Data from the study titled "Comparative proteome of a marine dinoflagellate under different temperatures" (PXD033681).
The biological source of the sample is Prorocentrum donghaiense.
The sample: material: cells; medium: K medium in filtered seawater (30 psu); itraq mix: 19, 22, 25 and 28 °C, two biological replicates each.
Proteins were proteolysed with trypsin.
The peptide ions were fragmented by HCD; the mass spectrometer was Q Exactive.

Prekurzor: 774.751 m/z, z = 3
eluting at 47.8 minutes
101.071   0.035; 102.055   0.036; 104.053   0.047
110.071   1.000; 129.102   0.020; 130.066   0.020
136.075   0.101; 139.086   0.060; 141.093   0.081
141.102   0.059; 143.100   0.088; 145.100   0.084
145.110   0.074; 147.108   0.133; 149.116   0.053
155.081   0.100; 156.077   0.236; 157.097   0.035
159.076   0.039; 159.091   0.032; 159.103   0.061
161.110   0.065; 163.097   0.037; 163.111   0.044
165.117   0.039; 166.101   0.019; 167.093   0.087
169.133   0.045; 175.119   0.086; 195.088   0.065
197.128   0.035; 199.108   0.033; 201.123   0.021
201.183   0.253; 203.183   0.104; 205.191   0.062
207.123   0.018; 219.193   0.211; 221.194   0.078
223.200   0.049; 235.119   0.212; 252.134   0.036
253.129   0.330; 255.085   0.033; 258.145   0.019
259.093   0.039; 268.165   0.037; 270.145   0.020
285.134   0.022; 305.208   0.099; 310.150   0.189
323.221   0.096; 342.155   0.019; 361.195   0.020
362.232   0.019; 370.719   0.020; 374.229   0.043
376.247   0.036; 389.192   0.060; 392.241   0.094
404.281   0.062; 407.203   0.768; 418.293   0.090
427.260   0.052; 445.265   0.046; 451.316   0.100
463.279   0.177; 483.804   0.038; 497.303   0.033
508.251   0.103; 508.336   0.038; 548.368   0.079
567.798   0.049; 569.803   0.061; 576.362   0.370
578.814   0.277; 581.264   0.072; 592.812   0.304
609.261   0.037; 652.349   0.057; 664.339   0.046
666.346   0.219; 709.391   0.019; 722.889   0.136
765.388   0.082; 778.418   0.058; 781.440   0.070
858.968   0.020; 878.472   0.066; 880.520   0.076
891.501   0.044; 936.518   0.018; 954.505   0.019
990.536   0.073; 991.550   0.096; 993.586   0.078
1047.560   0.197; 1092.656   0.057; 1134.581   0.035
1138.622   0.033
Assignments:
mz,ion
110.07,imm(H)
129.10,int GV-CO
155.08,int PG
156.08,y1
157.10,int GV
159.08,int TG
167.09,int GH-CO
195.09,int GH
199.11,int PT
201.12,int VT
235.12,y2-H2O
252.13,int PGP
253.13,y2
258.15,int TGV
285.13,int HF
310.15,y3
342.16,int GHF
389.19,y4-H2O
392.24,b1
407.20,y4
445.27,b2-H2O
463.28,b2
508.25,y5
548.37,a3
576.36,b3
592.81,b9²⁺
609.26,int PTTDGH
664.34,y7
666.35,b10²⁺
722.89,b11²⁺
765.39,y8
878.47,y9
990.54,b7
991.55,y10
1047.56,b8
1138.62,y11
Peptide: (+304.21)-SALPTTDGHFLITGVTPGPH
Conf.: confident
PTMs: an iTRAQ 8-plex tag on the N-terminus
Formula: C98[13C]7H164N27[15N]O31
Monoisotopic mass: 2321.2322 Da
Share of listed intensity explained: 58%
Cleavages seen: 15 of 19
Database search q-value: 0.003
Neutral mass: 2321.231 Da